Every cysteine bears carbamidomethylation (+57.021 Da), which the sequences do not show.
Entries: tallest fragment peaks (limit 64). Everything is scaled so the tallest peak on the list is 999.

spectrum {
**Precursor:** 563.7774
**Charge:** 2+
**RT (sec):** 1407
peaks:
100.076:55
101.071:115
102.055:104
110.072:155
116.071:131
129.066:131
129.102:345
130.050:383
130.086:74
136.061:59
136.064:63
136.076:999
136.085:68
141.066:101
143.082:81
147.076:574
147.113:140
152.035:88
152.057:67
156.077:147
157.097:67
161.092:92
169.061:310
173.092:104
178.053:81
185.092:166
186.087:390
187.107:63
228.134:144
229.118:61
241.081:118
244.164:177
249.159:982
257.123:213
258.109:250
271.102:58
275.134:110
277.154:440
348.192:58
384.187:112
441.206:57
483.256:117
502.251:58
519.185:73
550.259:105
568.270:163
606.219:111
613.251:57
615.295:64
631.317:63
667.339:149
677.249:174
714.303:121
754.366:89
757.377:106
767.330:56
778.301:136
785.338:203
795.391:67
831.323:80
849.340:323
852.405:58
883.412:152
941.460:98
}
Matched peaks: y1 +Q = 147.076, y2 +Q = 275.134, y4 +QV = 502.251, y7 +PSA = 757.377, y9 +PS = 941.460, b2 +GQ = 186.087, b9 = 852.405, y1-H2O = 129.066, y1-NH3 = 130.050, y2-H2O = 257.123, y2-NH3 = 258.109, b2-NH3 = 169.061, int(PSAQ) = 384.187, int(PSAQV) = 483.256, int(PSPSAQ) = 568.270, imm Q = 101.071
Top candidate: GQPSPSAQVQQ
Confidence in the match: 90%
Formula: C46H75N15O18 | Calculated mass: 1125.5415 Da | Neutral mass: 1125.540 Da

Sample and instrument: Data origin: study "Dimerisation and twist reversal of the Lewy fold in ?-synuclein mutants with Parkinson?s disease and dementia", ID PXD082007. The sample was obtained from Homo sapiens. Experimental condition: material: brain; extract: sarkosyl-insoluble fraction; method: label-free LC-MS/MS, Q Exactive Plus. Digestion enzyme: trypsin. Fragmentation | HCD.